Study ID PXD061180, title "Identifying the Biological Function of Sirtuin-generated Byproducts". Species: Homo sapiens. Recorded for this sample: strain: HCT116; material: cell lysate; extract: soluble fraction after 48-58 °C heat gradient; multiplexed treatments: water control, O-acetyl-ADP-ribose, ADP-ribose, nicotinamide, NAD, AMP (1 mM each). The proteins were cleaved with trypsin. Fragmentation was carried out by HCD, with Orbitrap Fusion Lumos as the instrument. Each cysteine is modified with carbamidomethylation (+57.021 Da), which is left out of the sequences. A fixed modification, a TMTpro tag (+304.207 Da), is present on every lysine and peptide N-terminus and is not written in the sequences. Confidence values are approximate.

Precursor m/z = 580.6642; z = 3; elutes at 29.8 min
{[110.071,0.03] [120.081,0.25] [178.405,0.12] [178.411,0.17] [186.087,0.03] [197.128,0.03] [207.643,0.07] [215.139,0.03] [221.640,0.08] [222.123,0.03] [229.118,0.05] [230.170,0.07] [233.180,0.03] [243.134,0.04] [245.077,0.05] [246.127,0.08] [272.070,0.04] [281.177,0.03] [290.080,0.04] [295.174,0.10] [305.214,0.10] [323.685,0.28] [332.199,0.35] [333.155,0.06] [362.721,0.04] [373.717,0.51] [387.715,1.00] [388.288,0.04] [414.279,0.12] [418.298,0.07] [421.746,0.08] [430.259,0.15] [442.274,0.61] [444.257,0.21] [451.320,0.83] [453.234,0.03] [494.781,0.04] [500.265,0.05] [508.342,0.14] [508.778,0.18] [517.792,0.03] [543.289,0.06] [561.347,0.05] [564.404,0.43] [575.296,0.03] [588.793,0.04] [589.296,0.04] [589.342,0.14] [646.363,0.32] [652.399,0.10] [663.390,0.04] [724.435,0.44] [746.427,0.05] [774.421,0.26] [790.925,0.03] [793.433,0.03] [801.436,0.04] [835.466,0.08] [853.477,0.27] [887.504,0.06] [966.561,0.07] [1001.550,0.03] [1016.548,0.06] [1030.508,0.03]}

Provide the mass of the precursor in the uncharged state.
Taking the proton mass 1.00728 off the m/z and then multiplying by 3 gives 1738.971 Da.

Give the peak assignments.
451.320 [y1] | 564.404 [y2] | 724.435 [y3] | 362.721 [y3++] | 853.477 [y4] | 966.561 [y5] | 442.274 [b1] | 221.640 [b1++] | 589.342 [b2] | 295.174 [b2++] | 646.363 [b3] | 323.685 [b3++] | 774.421 [b4] | 387.715 [b4++] | 887.504 [b5] | 444.257 [b5++] | 1016.548 [b6] | 508.778 [b6++] | 588.793 [b7++] | 835.466 [y4-H2O] | 500.265 [b6-NH3++] | 414.279 [a1] | 561.347 [a2] | 746.427 [a4] | 186.087 [int(GQ)] | 215.139 [int(LE-CO)] | 243.134 [int(LE)] | 272.070 [int(EC-H2O)] | 290.080 [int(EC)] | 333.155 [int(FGQ)] | 110.071 [immonium H] | 120.081 [immonium F] | 305.214 [intact tag] | 589.296 [b7++ M+1]

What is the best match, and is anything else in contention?
HFGQLECLK
Est. probability: 99%

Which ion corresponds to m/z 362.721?
Ion: y3++. m/z: 362.721. Corresponds to the last 3 residues (CLK), charge 2+.

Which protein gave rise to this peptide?
AP-1 complex subunit gamma-1 (AP1G1, O43747), residues 64 to 72.

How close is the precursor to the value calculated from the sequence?
The calculated m/z is 580.6635, so the error is +1.3 ppm.